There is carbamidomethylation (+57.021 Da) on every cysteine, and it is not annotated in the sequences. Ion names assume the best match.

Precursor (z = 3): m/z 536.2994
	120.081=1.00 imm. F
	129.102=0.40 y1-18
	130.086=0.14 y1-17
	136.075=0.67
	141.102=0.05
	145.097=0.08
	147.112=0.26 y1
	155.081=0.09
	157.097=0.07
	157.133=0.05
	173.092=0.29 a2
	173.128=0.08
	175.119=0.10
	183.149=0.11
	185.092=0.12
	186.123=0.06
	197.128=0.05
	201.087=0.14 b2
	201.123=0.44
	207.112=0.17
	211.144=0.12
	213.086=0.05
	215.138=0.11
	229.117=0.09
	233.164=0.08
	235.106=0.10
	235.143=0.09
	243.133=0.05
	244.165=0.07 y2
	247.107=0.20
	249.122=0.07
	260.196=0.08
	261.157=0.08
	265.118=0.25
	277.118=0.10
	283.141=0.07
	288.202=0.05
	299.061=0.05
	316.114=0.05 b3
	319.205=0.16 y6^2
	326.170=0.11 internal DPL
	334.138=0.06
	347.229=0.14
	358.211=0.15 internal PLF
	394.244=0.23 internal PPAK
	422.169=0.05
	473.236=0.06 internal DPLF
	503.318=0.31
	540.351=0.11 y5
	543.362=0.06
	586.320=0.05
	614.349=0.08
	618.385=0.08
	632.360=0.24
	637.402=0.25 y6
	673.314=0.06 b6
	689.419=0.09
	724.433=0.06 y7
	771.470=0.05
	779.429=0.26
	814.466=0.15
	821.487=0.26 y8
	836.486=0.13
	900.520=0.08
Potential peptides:
1) AEDPLFLPSPPAKPK, 99%
Chemical formula: C76H119N17O21
Mass error: -0.2 ppm
Share of listed intensity explained: 40%
Backbone bonds with an ion: 9 of 14
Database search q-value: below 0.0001
Protein match: Titin isoform X1 (ttn.2, A0AC58GHF7)
Residues: 24775-24789
Species: Danio rerio

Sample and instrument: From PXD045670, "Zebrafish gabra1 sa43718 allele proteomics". The sample is from Danio rerio. Experimental condition: material: whole brain homogenate. Protein digestion was performed with trypsin. MS instrument: Q Exactive.